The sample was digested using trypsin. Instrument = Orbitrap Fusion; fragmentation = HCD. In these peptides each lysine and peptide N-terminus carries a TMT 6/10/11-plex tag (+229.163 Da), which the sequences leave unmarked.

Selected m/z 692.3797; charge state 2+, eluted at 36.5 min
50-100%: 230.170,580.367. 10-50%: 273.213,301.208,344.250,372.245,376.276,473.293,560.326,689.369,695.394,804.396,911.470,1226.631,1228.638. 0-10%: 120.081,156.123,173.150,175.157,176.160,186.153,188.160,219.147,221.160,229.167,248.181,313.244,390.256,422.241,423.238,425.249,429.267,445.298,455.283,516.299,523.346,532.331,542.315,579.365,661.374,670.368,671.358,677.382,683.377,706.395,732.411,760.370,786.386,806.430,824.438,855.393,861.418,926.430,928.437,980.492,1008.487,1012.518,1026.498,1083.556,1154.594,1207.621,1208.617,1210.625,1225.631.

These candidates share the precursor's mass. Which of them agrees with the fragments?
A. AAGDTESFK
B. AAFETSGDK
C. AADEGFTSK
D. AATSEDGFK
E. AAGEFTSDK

Answer: D

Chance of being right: 0.99
Annotation: 230.170 [tag ion], 580.367 [y3], 301.208 [b1], 804.396 [b6], 376.276 [y1], 372.245 [b2], 273.213 [a1], 473.293 [b3], 695.394 [y4], 344.250 [a2], 689.369 [b5], 911.470 [y6], 560.326 [b4], 861.418 [b7], 523.346 [y2], 1083.556 [y8], 1012.518 [y7], 683.377 [p-H2O++], 661.374 [a5], 980.492 [a8], 445.298 [a3], 824.438 [y5], 1008.487 [b8], 532.331 [a4], 542.315 [b4-H2O], 786.386 [b6-H2O], 455.283 [b3-H2O], 671.358 [b5-H2O], 806.430 [y5-H2O], 677.382 [y4-H2O], 120.081 [imm(F)]